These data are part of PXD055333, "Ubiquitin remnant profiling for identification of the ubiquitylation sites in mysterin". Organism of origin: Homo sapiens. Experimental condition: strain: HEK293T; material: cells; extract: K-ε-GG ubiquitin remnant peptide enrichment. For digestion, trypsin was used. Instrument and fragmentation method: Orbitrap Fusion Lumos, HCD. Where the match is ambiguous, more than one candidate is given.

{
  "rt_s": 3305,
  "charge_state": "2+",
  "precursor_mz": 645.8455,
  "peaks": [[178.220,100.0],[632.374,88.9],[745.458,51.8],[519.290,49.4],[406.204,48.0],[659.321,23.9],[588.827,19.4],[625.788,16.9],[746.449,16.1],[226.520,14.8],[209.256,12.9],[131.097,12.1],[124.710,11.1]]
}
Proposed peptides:
#1 GMDK(gg)ILLSSGR [90%]
Intensity explained: 56%
Bond coverage: 4 of 10
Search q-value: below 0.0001
Source protein: T-complex protein 1 subunit beta (CCT2, P78371)
Organism: Homo sapiens
Precursor neutral mass: 1289.676 Da
What each peak is:
m/z 406.204: y4
m/z 519.290: y5
m/z 632.374: y6
m/z 745.458: y7
m/z 659.321: b5